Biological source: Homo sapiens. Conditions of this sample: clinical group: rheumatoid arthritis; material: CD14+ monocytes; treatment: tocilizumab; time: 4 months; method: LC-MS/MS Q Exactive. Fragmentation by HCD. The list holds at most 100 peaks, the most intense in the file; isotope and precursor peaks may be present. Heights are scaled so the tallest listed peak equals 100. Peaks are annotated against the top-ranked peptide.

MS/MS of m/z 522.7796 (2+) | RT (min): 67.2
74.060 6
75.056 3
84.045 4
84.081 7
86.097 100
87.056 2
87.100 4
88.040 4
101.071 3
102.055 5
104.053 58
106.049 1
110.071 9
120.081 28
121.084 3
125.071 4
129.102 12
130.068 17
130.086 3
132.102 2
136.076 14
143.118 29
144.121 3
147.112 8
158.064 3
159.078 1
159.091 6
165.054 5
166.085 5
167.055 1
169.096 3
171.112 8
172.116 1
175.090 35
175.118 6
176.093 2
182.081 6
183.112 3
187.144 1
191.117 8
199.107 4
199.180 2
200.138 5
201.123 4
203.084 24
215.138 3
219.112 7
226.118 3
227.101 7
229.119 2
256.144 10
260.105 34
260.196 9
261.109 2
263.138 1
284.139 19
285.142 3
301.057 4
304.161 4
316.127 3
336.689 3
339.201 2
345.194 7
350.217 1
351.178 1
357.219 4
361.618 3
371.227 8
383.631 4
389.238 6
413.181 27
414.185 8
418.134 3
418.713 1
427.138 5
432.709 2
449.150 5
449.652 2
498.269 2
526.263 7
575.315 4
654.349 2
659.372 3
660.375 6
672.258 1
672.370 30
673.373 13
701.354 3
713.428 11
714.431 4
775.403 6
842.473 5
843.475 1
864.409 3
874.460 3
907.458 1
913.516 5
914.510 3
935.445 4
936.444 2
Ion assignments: E-H2O immonium at 84.045; K-NH3 immonium at 84.081; L/I immonium at 86.097; L/I immonium isotope at 87.100; E immonium at 102.055; M immonium at 104.053; y1-H2O+ at 129.102; y1-NH3+ at 130.086; int GI-CO at 143.118; int GI-CO isotope at 144.121; y1+ at 147.112; W immonium at 159.091; int GI at 171.112; int GI isotope at 172.116; a2+ at 175.090; a2+ isotope at 176.093; b2+ at 203.084; int PW-CO at 256.144; b3+ at 260.105; y2+ at 260.196; b3+ isotope at 261.109; int PW at 284.139; int PW isotope at 285.142; int WE at 316.127; y5++ at 336.689; int AGIP at 339.201; y3-H2O+ at 371.227; y3+ at 389.238; int PWE at 413.181; int PWE isotope at 414.185; int IPWE at 526.263; y4+ at 575.315; y5+ at 672.370; y5+ isotope at 673.373; y7+ at 842.473; y7+ isotope at 843.475; y8+ at 913.516
Candidate peptides:
#1 MAGIPWELK (confidence 99%)
PTMs: none
Molecular formula: C49H77N11O12S
Monoisotopic mass: 1043.5474 Da
Species: Homo sapiens
Order taken from the database: none